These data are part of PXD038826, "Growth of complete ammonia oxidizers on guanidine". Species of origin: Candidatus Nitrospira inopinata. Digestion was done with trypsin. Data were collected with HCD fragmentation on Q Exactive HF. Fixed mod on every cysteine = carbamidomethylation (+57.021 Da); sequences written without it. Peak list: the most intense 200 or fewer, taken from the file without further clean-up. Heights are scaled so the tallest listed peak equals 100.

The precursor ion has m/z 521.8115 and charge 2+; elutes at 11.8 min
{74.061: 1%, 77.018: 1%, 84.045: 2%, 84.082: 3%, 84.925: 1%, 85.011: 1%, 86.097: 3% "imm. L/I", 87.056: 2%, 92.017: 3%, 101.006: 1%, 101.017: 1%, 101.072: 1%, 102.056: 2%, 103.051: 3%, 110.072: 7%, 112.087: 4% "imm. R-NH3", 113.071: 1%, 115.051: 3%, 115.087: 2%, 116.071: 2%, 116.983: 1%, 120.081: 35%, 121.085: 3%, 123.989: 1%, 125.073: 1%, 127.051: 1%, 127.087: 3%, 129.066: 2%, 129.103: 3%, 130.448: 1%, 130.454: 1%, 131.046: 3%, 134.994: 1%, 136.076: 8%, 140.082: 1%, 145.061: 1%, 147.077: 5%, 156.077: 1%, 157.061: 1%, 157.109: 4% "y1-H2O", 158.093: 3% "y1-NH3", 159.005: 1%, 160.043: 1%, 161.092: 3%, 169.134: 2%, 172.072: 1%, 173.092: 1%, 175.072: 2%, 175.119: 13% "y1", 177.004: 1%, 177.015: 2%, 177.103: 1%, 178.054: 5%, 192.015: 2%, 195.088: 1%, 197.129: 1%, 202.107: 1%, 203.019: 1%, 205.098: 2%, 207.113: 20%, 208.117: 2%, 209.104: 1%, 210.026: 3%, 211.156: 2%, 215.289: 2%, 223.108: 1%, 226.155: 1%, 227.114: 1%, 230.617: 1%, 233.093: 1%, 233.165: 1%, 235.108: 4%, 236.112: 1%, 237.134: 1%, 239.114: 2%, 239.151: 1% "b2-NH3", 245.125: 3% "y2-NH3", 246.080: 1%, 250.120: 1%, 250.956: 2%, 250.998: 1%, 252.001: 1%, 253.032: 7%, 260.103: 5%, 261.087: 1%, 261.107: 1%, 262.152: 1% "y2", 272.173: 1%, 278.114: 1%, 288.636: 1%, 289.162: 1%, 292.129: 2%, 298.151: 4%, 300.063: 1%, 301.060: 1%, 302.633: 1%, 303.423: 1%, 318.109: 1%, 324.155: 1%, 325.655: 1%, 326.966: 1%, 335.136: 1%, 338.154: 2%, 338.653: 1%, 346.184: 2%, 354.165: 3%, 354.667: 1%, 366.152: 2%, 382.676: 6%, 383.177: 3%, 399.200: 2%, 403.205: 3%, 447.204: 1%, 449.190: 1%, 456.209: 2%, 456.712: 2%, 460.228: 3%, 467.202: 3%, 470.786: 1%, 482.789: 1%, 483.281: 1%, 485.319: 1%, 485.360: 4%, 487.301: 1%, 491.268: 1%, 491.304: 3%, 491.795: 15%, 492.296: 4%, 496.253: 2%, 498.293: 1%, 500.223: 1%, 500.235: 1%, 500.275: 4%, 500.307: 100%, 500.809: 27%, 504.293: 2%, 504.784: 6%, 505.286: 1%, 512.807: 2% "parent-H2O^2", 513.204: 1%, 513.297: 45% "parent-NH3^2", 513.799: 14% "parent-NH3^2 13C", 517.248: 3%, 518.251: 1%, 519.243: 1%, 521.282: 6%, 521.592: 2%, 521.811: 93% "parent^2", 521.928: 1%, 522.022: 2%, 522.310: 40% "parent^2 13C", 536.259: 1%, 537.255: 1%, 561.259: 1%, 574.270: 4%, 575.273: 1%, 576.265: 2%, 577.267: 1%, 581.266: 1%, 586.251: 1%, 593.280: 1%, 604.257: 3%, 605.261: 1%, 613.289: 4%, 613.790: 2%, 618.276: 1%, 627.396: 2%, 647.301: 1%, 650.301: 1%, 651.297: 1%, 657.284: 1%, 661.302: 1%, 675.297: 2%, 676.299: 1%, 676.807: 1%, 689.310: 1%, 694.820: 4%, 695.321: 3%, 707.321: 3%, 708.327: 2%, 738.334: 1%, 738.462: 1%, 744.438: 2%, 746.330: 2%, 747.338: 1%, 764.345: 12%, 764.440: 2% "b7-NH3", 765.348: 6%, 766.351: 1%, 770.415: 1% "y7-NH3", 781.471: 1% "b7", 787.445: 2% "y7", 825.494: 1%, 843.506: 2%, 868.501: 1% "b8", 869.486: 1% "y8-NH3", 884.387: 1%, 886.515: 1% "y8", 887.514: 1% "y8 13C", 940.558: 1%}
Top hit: RVSGLPK[+43.0058]SR
ID confidence: possible
Observed mass: 1041.608 Da